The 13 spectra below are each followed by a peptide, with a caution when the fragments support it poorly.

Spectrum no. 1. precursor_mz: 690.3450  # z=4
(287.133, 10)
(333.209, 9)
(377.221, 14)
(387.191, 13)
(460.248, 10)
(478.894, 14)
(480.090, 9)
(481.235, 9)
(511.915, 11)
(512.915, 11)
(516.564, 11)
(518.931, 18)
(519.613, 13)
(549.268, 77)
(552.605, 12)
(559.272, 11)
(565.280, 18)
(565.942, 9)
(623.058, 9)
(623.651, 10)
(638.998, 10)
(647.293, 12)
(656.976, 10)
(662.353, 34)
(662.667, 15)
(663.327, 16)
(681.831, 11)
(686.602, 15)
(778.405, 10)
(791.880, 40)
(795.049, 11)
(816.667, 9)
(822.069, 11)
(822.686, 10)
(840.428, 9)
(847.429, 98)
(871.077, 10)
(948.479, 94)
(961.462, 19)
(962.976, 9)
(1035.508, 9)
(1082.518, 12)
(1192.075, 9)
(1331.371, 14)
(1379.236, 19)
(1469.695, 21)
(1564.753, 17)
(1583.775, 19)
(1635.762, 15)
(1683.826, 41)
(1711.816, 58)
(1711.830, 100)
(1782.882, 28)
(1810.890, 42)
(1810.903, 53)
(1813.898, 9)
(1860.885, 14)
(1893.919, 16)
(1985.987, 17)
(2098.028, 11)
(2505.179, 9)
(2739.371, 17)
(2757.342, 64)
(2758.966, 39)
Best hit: RPQPSGSKEDKDGSLEVTGQLGDVMK
Confidence: 0.90
Interpreted peaks: 1711.83 b16, 847.43 y8, 948.48 y9, 549.27 y5, 1810.89 b17, 1683.83 a16, 662.35 y6, 1469.70 b14, 1564.75 b15-H2O, 663.33 b12^2, 1893.92 b18-H2O, 377.22 y3, 387.19 y7-NH3^2, 1082.52 b10, 287.13 internal TGQ, 2505.18 y24

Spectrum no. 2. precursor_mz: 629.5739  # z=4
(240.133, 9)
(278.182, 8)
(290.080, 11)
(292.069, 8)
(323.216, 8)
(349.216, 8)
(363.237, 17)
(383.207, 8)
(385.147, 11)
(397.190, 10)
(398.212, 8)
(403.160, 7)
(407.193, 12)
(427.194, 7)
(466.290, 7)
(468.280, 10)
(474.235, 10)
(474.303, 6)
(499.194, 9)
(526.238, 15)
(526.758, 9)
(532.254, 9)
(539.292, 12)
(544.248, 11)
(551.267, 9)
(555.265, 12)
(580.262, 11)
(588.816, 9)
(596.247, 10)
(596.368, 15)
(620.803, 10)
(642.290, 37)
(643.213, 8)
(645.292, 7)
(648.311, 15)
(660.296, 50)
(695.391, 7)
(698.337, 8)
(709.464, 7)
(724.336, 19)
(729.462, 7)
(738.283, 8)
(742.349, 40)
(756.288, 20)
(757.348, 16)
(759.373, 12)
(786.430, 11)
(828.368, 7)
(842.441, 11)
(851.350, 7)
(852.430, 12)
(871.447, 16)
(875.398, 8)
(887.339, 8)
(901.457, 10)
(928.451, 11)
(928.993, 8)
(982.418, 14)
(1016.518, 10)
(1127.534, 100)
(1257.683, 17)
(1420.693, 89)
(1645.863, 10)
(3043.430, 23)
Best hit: EC[+57.0215]IKEPIKPPPVPC[+57.0215]KPTHMEK
Confidence: 0.99
Interpreted peaks: 1127.53 y9, 1420.69 y12, 660.30 b5, 742.35 y6, 642.29 b5-H2O, 724.34 y6-H2O, 757.35 b6, 871.45 y15-NH3^2, 648.31 internal PPPVPC[+57.0215], 526.24 y4-H2O, 539.29 b9-H2O^2, 407.19 y3, 759.37 y13^2, 852.43 b7-H2O, 555.27 y9-H2O^2, 544.25 y4, 385.15 b3-H2O, 290.08 b2, 1645.86 y14, 468.28 internal IKEP, 474.24 y12^3, 596.25 internal PTHME, 499.19 internal THME, 398.21 b10^3, 645.29 y5, 403.16 b3

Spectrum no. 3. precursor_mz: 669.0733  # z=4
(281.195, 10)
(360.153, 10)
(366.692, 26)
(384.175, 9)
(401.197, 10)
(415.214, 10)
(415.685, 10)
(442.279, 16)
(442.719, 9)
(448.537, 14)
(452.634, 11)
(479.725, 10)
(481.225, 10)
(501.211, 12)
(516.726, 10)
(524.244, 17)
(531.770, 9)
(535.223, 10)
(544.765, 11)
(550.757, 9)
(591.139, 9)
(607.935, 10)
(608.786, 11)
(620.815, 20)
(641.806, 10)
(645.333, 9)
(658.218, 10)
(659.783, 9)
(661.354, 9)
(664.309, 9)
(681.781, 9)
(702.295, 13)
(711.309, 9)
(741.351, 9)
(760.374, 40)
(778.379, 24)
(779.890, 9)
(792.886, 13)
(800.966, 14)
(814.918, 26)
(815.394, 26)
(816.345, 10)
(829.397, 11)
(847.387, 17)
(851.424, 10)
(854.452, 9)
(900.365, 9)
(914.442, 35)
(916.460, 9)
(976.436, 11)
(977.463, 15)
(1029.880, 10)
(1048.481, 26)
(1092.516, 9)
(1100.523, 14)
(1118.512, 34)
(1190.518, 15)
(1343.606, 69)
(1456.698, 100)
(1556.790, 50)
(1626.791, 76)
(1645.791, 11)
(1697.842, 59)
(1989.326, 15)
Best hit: SQRPSGFSEAAVLQEIRDHC[+57.0215]TER
Confidence: 0.90
Interpreted peaks: 1456.70 y11, 1626.79 y13, 1343.61 y10, 1697.84 y14, 760.37 b7, 1118.51 b11, 778.38 y12^2, 847.39 b8, 524.24 b10^2, 448.54 y10^3, 1100.52 b11-H2O, 702.30 y5, 976.44 b9, 829.40 b8-H2O, 415.69 b8-NH3^2, 479.73 b9-H2O^2, 550.76 b11-H2O^2

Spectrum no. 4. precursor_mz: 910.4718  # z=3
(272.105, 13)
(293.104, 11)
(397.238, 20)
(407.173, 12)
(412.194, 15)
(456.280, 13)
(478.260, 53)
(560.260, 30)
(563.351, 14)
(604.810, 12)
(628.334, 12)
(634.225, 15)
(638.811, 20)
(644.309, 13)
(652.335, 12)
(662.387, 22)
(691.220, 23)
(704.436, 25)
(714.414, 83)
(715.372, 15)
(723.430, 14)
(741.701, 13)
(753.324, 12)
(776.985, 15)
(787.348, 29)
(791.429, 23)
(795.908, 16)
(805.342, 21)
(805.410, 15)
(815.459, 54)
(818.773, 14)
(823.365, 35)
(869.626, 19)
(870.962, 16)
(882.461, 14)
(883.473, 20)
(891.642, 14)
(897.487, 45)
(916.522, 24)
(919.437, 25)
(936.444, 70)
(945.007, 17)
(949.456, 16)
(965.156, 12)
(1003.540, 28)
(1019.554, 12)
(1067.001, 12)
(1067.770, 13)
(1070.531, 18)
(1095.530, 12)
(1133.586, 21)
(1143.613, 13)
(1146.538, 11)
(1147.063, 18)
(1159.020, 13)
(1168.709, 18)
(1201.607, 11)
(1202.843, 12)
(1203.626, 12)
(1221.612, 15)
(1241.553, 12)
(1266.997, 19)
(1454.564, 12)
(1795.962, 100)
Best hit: EGMQLTYLPPSPVLAESTTPITDIR
Confidence: 0.90
Interpreted peaks: 714.41 y6, 936.44 b8, 815.46 y7, 897.49 y17^2, 823.37 b7, 1003.54 y9, 919.44 b8-NH3, 916.52 y8, 791.43 y15-H2O^2, 805.34 b7-H2O, 945.01 y18-H2O^2, 1203.63 y11

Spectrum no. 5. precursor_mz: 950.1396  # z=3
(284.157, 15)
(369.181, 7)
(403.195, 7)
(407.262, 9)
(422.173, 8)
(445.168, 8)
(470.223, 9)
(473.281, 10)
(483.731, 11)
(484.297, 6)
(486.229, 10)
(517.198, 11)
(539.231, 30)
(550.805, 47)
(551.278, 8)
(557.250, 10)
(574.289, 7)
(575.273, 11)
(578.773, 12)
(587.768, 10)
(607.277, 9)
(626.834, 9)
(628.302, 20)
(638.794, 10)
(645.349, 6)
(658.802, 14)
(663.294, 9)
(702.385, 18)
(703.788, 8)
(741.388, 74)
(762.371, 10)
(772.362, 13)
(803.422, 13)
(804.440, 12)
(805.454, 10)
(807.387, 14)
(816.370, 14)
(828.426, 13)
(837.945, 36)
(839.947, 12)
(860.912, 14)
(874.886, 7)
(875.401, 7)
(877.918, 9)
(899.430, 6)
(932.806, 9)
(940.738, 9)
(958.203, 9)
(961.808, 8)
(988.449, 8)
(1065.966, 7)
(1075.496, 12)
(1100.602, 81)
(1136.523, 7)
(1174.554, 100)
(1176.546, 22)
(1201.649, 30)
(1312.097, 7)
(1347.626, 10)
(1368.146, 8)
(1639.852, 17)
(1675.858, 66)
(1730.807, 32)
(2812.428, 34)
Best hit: RQDDLISC[+57.0215]SVPSTTSTPTVTSAAGLQR
Confidence: 0.90
Interpreted peaks: 1174.55 b10, 1100.60 y11, 741.39 b6, 550.81 y11^2, 837.95 y17^2, 1730.81 b16-H2O, 1201.65 y12, 628.30 b5, 702.39 y7, 284.16 internal SVP, 828.43 b7, 772.36 b14-NH3^2, 803.42 y8, 578.77 b10-H2O^2, 1075.50 b9, 587.77 b10^2, 473.28 y4, 988.45 b8

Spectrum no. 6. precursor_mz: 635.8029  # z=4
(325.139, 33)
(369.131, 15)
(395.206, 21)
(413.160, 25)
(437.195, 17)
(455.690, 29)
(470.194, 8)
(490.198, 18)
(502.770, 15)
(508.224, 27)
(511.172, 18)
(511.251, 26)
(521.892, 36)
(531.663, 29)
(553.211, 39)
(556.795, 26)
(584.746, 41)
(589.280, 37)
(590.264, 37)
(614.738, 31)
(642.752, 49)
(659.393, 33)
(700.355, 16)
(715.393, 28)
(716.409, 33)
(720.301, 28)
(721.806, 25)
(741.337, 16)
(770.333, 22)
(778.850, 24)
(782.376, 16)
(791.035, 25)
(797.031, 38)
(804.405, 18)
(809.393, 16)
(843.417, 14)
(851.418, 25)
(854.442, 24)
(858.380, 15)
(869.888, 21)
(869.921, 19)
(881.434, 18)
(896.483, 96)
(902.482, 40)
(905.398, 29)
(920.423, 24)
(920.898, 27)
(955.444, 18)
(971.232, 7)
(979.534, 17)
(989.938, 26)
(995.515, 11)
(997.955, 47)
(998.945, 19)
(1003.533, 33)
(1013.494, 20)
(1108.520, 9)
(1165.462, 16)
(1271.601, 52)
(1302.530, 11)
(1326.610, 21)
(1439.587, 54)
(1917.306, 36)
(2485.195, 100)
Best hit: GPC[+57.0215]THGSHVAC[+57.0215]HHVTWGIWVNK
Confidence: 0.90
Interpreted peaks: 997.96 b18^2, 902.48 y7, 553.21 b5, 1003.53 y8, 659.39 y5, 716.41 y6, 804.41 y13^2

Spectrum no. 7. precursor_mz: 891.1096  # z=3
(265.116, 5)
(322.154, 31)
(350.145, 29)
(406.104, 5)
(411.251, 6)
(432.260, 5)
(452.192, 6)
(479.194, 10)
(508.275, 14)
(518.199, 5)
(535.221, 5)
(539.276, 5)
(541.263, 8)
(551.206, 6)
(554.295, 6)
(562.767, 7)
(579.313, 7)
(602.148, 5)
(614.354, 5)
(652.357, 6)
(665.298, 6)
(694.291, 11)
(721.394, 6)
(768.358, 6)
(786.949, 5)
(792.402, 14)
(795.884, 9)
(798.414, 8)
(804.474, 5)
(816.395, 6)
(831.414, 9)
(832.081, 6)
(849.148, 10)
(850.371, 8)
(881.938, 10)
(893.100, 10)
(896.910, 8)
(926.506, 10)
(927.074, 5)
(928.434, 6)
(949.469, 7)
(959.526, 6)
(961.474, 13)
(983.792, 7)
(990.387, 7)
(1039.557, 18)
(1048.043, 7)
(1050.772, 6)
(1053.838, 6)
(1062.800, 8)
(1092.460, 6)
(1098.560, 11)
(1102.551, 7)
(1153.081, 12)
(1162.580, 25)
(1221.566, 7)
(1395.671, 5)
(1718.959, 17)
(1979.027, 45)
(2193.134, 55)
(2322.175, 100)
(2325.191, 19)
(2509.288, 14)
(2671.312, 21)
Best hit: YWEDVEMFLARPDDLVIATYPK
Confidence: 0.90
Interpreted peaks: 2322.18 y20, 2193.13 y19, 1979.03 y17, 322.15 a2, 350.15 b2, 2671.31 precursor, 1039.56 y18^2, 1718.96 y15, 508.28 y4, 1153.08 y20-NH3^2, 479.19 b3, 579.31 y5, 721.39 y13-NH3^2

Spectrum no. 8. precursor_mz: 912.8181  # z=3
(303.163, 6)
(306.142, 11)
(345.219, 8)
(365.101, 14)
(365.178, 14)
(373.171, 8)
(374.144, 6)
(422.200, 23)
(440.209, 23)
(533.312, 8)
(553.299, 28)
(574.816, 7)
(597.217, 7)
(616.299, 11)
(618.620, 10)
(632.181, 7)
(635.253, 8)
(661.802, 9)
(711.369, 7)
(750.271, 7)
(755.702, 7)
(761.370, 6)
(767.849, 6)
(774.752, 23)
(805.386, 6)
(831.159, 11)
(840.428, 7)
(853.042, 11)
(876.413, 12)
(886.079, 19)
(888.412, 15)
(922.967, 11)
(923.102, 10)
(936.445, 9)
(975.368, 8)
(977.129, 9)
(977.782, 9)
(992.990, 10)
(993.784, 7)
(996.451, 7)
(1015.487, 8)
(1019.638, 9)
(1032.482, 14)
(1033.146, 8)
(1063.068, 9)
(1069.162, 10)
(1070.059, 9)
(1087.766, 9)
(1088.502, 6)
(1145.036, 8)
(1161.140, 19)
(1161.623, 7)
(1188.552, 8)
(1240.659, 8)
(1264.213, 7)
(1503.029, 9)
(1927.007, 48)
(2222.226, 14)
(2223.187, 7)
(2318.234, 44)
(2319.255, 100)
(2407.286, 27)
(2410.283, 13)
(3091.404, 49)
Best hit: TSAASPPVVPSAEQSRPIVEEELSKK
Confidence: 0.60
Interpreted peaks: 2319.26 y21, 1927.01 y17, 2222.23 y20, 1063.07 y19^2, 345.22 y3-NH3, 711.37 b8

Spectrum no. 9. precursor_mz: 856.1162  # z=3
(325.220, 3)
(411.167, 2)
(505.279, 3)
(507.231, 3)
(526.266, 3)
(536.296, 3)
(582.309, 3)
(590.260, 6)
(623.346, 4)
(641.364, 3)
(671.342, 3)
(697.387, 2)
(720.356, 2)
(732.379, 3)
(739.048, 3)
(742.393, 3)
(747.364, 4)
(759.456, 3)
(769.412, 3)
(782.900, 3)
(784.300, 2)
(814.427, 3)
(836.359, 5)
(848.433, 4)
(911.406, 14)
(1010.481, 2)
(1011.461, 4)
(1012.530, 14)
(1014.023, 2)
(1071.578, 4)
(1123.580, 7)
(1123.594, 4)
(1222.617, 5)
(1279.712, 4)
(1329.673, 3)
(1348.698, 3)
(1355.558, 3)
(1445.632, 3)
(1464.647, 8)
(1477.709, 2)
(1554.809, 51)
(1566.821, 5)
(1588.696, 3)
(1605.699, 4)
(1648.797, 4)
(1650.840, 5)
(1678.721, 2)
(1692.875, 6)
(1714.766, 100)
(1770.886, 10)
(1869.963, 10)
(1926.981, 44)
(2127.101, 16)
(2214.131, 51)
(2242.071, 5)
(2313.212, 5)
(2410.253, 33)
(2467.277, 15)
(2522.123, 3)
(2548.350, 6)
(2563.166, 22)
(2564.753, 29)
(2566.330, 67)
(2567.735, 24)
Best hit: VGPVSTVGVTDPKEEPTDASSLKPR
Confidence: 0.90
Interpreted peaks: 2566.33 precursor, 1554.81 y14, 2214.13 y21, 1926.98 y18, 2410.25 y23, 2127.10 y20, 2467.28 y24, 1012.53 b11, 1770.89 y16, 1869.96 y17, 2313.21 y22, 1071.58 y10, 536.30 y10^2, 1348.70 b14-H2O, 1329.67 y12, 769.41 y14-NH3^2, 697.39 b8

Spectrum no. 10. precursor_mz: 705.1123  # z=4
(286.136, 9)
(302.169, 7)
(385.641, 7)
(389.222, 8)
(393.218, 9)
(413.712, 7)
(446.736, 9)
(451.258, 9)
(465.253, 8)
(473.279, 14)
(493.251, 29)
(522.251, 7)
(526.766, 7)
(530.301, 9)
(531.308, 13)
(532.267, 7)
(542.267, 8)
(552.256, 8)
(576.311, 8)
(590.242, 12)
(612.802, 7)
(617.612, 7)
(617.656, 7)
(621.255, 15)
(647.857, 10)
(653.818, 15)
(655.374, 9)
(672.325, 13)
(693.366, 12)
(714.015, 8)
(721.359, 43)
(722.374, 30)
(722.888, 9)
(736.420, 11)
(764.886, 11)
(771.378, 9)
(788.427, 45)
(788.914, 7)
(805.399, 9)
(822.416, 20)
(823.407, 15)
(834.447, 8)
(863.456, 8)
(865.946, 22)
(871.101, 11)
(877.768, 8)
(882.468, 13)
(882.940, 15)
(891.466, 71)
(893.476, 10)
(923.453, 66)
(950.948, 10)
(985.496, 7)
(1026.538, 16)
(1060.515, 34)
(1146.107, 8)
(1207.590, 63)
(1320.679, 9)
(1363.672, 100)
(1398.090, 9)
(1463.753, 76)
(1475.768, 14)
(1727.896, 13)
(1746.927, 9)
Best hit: AVNAHVELGYSTLVGVFHTEYGALNR
Confidence: 0.99
Interpreted peaks: 1363.67 y12, 891.47 b9, 923.45 y8, 1207.59 y10, 788.43 y14^2, 721.36 b7, 1060.52 y9, 493.25 b5, 822.42 y7, 653.82 y11^2, 473.28 y4, 882.47 y16^2, 693.37 y6, 530.30 y5, 805.40 y7-NH3, 465.25 a5, 834.45 b8, 612.80 b12-H2O^2, 522.25 y9-NH3^2, 302.17 internal STL

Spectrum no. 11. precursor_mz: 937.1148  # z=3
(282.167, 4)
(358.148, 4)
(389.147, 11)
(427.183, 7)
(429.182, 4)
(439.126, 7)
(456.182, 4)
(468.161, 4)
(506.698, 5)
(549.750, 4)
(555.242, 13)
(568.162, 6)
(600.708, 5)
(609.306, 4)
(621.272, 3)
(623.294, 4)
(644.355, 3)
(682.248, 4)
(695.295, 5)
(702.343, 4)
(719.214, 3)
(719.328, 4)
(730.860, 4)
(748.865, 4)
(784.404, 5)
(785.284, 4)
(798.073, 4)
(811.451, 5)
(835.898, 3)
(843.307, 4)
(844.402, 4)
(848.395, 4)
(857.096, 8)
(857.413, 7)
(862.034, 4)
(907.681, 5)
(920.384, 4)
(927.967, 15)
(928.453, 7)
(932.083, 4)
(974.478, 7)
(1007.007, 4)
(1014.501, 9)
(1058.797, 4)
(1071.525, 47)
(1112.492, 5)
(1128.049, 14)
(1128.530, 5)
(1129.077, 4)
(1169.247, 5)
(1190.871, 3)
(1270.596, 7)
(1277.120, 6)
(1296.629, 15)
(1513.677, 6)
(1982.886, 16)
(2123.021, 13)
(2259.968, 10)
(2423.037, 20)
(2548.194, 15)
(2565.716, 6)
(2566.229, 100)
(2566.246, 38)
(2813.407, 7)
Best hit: GWPDVDQSAPLFAEPQPPELADHHR
Confidence: 0.90
Interpreted peaks: 2566.23 y23, 1071.53 y9, 1296.63 y11, 2548.19 y23-H2O, 1128.05 y20^2, 2123.02 y19-NH3, 555.24 internal PDVDQ, 427.18 internal PDVD, 974.48 y8, 1513.68 b14, 456.18 b4, 748.87 y13^2

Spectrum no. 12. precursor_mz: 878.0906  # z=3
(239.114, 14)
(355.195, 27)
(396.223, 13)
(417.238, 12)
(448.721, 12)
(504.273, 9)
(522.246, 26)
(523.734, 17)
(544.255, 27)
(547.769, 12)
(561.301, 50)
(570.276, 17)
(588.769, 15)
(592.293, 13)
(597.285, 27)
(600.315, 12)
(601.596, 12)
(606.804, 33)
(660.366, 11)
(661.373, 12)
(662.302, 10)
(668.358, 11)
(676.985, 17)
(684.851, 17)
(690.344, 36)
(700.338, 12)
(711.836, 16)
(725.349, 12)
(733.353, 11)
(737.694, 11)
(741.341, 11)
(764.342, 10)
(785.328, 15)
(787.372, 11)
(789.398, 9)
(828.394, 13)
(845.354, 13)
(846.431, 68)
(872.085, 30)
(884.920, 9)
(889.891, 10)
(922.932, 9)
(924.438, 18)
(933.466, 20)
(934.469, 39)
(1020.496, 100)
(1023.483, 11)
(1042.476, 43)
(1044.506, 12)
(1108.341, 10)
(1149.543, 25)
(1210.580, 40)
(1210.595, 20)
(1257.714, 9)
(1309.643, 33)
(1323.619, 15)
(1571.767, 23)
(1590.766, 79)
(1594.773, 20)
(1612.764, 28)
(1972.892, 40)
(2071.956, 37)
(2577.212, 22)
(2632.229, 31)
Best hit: VGHYSLEQQPAVSSESSGEVGSLER
Confidence: 0.99
Interpreted peaks: 1020.50 y10, 1590.77 y16, 846.43 y8, 561.30 y5, 1042.48 b9, 1210.58 b11, 1972.89 b19, 2071.96 b20, 690.34 b13-NH3^2, 1309.64 b12, 872.09 precursor-H2O^3, 1612.76 b15, 355.20 internal PAVS, 544.26 b5, 597.29 b11-NH3^2, 1149.54 y11, 933.47 y9, 1594.77 b15-H2O, 570.28 b10^2, 711.84 y14^2, 1323.62 y13, 396.22 internal QPAV, 448.72 b8-H2O^2, 417.24 y3, 733.35 b14-H2O^2, 660.37 y6, 787.37 y16-NH3^2, 662.30 y13^2, 789.40 y7, 504.27 y4, 884.92 b17-H2O^2

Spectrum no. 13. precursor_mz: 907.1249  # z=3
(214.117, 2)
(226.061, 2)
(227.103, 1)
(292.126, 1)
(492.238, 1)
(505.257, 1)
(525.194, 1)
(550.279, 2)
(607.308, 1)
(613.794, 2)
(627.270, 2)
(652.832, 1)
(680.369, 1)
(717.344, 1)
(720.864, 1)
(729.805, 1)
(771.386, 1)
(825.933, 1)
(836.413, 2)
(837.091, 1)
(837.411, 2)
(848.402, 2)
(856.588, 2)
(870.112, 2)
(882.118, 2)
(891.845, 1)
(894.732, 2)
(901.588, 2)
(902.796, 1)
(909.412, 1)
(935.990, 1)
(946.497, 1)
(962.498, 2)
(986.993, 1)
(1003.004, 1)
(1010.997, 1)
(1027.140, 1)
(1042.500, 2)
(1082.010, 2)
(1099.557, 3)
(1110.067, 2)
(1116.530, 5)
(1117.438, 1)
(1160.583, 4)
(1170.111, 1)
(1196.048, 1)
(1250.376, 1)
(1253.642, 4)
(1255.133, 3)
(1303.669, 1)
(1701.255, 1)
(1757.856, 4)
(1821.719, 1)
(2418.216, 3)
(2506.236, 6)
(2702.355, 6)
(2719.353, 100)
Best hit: NVSVTAYRPLGGSGGGFHLMDDTVIR
Confidence: 0.90
Interpreted peaks: 2719.35 precursor, 2506.24 y24, 1116.53 b22^2, 1757.86 b18, 1253.64 y24^2, 1160.58 y22^2, 1099.56 y9, 1110.07 y21^2, 962.50 y8, 550.28 y9^2, 214.12 b2, 1303.67 y11, 935.99 b19^2, 717.34 b7-H2O

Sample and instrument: Species: Mus musculus. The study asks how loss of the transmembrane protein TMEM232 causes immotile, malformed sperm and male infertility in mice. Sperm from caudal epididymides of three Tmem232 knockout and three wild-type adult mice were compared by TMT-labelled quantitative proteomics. Proteolytic enzyme: trypsin. These spectra were measured on timsTOF Pro. Peaks come from MaxQuant's processed lists, in which most multiply charged fragments are given as 1+.